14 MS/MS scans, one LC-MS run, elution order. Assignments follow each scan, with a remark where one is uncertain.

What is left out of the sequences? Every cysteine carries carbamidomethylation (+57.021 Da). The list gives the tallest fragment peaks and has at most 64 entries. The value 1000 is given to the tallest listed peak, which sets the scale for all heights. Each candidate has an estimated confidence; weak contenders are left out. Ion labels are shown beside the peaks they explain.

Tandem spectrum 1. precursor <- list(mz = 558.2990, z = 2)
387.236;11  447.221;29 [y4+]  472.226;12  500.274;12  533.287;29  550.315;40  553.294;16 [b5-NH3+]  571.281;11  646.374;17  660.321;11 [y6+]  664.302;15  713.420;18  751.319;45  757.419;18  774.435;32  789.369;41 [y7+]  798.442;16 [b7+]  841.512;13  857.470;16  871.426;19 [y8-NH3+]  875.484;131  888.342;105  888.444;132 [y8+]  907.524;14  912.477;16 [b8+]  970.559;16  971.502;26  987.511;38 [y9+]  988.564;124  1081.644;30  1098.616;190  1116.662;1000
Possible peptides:
1. KVVENVENGK (90%)
Modifications: none
Precursor error: -13.2 ppm
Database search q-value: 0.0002
Order not fixed by the main ion series: N5-V6, G9-K10

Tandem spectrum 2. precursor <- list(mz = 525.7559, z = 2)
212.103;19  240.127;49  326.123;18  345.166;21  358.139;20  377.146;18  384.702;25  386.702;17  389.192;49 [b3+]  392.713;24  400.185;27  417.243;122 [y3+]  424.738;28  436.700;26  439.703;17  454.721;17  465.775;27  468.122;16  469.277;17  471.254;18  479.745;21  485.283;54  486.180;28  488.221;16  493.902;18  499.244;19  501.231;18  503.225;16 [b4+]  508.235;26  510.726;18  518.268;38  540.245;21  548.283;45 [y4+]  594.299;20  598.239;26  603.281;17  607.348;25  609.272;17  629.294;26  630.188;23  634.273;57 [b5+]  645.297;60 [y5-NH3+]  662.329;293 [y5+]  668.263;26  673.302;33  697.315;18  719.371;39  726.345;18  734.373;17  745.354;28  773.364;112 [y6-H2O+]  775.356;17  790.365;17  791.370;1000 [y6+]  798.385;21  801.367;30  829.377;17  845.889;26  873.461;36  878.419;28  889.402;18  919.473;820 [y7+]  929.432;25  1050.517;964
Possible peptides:
1. MKENMIER (99%)
Modifications: none
Precursor error: -2.4 ppm
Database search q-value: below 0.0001
Organism: Flavobacterium johnsoniae
Order not fixed by the main ion series: I6-R8

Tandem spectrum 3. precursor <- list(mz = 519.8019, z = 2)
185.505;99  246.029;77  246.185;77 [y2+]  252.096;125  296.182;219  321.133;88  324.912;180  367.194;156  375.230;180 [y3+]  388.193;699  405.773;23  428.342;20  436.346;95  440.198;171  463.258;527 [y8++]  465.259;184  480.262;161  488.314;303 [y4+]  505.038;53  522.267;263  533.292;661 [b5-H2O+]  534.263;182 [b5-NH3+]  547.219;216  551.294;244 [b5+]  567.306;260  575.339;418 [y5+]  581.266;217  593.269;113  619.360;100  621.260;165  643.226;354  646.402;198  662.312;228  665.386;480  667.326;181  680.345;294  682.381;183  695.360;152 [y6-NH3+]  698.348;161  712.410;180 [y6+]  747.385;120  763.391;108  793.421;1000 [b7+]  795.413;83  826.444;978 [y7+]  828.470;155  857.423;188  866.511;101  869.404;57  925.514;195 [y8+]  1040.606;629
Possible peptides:
1. LVNHSIEVK (99%)
Modifications: none
Precursor error: +2.2 ppm
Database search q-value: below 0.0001
Organism: Flavobacterium johnsoniae
Order not fixed by the main ion series: V8-K9

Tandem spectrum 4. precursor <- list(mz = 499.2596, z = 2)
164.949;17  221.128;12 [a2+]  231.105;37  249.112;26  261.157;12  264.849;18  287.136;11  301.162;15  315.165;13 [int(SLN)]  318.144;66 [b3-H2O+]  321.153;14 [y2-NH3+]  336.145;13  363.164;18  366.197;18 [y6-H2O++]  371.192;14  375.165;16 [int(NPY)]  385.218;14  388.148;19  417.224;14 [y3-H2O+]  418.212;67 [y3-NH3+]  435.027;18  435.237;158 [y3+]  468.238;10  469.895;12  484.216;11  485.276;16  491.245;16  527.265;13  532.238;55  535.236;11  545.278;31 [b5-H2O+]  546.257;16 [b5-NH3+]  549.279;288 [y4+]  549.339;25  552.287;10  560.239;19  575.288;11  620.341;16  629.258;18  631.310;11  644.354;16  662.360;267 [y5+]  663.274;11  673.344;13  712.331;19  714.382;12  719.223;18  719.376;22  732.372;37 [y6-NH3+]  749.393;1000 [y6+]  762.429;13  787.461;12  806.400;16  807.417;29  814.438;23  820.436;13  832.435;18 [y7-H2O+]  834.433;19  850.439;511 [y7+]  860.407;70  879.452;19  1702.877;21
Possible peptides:
1. FTSLNPYR (99%)
Modifications: none
Precursor error: +1.8 ppm
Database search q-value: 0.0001
Order not fixed by the main ion series: P6-R8

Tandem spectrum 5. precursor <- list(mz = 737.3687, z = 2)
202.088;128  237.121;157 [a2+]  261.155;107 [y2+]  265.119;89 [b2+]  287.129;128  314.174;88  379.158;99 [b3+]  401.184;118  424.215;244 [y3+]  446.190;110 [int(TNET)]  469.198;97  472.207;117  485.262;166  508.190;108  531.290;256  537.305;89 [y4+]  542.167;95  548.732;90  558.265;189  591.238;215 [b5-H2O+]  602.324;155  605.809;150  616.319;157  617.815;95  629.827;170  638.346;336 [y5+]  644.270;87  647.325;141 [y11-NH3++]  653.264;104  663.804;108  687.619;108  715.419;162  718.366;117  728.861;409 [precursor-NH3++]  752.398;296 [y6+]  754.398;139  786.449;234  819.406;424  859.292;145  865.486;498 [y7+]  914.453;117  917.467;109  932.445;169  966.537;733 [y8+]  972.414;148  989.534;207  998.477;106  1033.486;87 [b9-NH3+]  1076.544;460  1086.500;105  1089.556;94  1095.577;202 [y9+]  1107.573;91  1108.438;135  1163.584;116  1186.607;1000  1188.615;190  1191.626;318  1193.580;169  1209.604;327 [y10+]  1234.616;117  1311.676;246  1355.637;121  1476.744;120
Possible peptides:
1. YTNETINTLYNK (99%)
Modifications: none
Precursor error: +5.5 ppm
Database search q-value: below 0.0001
Organism: Flavobacterium johnsoniae
Order not fixed by the main ion series: Y1-T2, N11-K12

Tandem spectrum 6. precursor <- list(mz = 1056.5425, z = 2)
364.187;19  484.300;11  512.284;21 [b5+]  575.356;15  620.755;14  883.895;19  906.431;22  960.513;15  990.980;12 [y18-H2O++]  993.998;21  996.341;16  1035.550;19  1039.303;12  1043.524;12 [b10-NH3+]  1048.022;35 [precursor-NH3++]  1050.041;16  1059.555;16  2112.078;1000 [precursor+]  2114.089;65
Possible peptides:
1. LANNVGYNLTGSYLNEKNK (60%)

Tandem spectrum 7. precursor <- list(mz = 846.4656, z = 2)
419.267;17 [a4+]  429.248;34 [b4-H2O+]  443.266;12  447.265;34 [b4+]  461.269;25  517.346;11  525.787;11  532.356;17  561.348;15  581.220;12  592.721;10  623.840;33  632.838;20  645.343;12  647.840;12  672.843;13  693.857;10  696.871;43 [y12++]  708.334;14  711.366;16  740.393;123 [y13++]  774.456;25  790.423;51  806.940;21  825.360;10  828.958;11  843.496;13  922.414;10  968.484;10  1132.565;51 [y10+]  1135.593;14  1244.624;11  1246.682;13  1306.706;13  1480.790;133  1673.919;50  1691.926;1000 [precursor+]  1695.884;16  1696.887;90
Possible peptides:
1. IVSFINDEEKLSVAK (90%)
Modifications: none
Precursor error: +1.5 ppm
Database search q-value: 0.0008
Order not fixed by the main ion series: I1-V2, N6-K15

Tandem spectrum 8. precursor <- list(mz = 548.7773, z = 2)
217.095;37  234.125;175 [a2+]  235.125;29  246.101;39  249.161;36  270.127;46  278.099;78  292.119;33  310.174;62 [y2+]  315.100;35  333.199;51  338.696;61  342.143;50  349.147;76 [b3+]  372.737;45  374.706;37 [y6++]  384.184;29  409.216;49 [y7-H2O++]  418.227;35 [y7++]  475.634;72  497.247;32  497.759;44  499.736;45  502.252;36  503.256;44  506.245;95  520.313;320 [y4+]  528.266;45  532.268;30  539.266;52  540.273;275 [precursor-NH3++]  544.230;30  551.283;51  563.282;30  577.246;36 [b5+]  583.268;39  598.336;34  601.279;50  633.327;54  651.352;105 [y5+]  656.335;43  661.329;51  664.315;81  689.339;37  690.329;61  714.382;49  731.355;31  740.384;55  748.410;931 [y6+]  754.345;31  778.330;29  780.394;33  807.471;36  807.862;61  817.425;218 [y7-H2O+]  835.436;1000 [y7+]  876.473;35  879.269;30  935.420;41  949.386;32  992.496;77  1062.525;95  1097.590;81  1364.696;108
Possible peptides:
1. NFSPMPLYK (70%)
2. NFSPMPIYK (30%)

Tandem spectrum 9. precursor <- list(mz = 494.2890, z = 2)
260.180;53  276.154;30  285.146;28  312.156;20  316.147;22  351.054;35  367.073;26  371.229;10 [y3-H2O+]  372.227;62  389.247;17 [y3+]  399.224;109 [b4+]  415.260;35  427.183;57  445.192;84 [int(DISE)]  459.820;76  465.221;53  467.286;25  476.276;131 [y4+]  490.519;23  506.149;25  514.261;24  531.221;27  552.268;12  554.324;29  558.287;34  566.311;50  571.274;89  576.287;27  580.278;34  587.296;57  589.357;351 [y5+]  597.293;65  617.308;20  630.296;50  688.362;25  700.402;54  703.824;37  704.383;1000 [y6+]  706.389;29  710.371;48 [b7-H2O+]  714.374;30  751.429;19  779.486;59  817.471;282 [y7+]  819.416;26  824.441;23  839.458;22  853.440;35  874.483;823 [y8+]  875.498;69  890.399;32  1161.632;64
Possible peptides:
1. LGIDISEIK (99%)
Modifications: none
Precursor error: -1.4 ppm
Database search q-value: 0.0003
Organism: Flavobacterium johnsoniae
Order not fixed by the main ion series: E7-K9

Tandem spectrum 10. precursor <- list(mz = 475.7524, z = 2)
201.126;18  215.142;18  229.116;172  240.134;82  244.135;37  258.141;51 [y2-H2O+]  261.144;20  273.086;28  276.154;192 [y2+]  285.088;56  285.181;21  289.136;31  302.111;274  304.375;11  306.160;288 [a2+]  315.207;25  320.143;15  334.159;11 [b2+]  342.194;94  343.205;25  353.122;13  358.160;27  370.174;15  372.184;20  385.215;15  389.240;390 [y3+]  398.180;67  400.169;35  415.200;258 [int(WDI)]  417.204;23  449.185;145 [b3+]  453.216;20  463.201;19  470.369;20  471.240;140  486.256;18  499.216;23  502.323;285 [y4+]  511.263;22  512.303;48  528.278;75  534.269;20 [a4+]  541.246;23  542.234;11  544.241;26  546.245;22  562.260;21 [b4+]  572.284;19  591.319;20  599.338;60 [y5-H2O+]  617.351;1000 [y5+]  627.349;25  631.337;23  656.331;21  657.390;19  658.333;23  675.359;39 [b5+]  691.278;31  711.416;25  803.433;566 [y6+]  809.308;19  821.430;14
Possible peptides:
1. FWDIIEK (99%)
Modifications: none
Precursor error: -0.7 ppm
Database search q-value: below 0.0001
Organism: Flavobacterium johnsoniae
Order not fixed by the main ion series: E6-K7

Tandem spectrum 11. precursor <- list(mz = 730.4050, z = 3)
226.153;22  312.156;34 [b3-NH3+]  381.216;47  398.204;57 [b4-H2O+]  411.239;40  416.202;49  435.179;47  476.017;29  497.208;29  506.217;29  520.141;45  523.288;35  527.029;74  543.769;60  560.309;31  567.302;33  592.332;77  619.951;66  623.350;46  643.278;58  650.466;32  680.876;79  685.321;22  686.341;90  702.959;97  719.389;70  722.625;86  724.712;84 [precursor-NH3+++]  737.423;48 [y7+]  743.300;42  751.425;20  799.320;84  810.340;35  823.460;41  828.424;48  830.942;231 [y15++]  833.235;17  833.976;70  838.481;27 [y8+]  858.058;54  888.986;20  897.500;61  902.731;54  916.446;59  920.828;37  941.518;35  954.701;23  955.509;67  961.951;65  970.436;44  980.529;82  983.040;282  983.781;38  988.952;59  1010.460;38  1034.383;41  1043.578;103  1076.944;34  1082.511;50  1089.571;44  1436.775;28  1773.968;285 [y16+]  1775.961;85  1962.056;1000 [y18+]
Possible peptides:
1. NITSLPKPPQFQTIYISGGK (85%)
Modifications: none
Precursor error: +1.8 ppm
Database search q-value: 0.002
Organism: Flavobacterium johnsoniae
Order not fixed by the main ion series: N1-I2, T3-S4, P6-Q12, I14-K20

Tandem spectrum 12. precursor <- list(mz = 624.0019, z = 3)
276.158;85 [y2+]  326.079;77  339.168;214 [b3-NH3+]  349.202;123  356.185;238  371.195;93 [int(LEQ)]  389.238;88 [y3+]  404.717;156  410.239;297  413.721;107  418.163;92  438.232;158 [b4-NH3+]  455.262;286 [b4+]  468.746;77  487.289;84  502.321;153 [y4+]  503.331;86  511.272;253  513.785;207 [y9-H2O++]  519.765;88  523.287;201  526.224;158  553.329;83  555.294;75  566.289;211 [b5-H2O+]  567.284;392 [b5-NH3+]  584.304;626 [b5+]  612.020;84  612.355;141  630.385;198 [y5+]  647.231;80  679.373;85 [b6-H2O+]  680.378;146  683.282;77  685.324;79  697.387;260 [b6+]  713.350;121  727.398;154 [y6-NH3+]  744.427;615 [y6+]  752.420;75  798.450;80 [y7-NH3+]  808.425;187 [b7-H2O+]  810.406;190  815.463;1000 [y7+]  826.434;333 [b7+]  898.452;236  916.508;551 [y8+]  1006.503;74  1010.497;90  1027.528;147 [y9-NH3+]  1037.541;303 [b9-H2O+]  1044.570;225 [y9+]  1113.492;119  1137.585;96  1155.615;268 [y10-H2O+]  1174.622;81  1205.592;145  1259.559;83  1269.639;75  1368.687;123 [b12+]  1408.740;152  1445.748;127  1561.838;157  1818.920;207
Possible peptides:
1. QINVELEQTANQLIEK (99%)
Modifications: none
Precursor error: -0.3 ppm
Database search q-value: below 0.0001
Organism: Flavobacterium johnsoniae
Order not fixed by the main ion series: Q1-V4, E15-K16

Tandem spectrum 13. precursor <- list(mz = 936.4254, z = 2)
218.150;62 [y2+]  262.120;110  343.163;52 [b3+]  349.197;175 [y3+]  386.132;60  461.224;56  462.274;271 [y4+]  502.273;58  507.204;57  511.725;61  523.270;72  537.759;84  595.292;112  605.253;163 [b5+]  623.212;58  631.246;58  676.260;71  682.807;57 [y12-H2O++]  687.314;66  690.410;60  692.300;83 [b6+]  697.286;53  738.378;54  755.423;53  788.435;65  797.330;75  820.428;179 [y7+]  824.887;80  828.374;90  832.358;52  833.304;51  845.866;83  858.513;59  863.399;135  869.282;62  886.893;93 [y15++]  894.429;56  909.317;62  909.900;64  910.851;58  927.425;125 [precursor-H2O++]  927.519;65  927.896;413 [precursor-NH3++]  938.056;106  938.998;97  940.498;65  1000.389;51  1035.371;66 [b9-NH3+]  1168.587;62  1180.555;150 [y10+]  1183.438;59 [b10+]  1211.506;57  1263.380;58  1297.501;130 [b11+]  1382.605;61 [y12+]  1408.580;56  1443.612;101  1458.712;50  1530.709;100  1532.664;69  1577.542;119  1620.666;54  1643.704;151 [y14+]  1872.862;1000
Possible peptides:
1. VENFDSDMNMNIIMAK (99%)
Modifications: none
Precursor error: +5.3 ppm
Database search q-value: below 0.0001
Organism: Flavobacterium johnsoniae
Order not fixed by the main ion series: D7-N9, A15-K16

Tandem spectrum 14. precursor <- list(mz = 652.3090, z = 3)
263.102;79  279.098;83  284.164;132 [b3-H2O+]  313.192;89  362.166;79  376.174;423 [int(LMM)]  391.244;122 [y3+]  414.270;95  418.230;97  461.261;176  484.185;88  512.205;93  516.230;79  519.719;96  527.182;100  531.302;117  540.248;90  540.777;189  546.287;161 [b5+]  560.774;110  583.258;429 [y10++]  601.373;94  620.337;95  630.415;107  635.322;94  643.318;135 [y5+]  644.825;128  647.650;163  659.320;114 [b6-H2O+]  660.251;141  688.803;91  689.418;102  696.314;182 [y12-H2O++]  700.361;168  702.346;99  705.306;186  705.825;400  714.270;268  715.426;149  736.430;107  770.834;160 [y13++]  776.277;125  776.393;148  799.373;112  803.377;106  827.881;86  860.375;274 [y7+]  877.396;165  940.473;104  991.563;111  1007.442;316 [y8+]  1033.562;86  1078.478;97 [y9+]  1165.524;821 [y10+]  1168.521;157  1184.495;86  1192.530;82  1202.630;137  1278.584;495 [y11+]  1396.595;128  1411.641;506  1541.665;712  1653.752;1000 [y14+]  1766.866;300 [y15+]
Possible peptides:
1. STLLMMISAFCGHDLMK (99%)
Modifications: only the fixed ones
Precursor error: -6.8 ppm
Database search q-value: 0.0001
Organism: Flavobacterium johnsoniae
Order not fixed by the main ion series: S1-T2, C11-G12, H13-D14, L15-K17

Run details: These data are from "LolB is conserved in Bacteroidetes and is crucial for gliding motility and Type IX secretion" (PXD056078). The biological source of the sample is Flavobacterium johnsoniae. Proteins were digested with trypsin. Source instrument: timsTOF Pro.